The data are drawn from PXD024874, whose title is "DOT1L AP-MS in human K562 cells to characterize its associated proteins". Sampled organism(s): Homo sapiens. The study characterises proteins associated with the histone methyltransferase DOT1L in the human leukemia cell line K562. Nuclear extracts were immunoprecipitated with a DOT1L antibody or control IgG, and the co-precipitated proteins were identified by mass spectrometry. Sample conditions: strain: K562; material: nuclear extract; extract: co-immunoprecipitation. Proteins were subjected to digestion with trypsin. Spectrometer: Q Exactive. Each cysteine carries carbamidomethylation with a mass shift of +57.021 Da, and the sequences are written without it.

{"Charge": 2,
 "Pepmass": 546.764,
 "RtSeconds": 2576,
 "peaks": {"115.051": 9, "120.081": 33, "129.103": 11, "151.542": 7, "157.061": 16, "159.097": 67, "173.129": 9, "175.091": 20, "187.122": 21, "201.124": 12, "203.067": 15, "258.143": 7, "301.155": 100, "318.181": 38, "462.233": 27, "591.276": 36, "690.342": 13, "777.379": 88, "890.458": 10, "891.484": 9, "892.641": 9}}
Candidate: SDISVEWEK, probability 99%
Modified residues: none; Formula: C48H73N11O18; Calculated monoisotopic mass: 1091.5135 Da; Backbone bonds with an ion: 5 of 8; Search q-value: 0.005; Measured neutral mass: 1091.513 Da; Residues the ladder does not order: S1-D2, W7-K9
Assignments:
- y(1)-H2O, 129.103
- b(2), 203.067
- y(2)-H2O, 258.143
- y(3), 462.233
- y(4), 591.276
- y(5), 690.342
- y(6), 777.379
- y(7), 890.458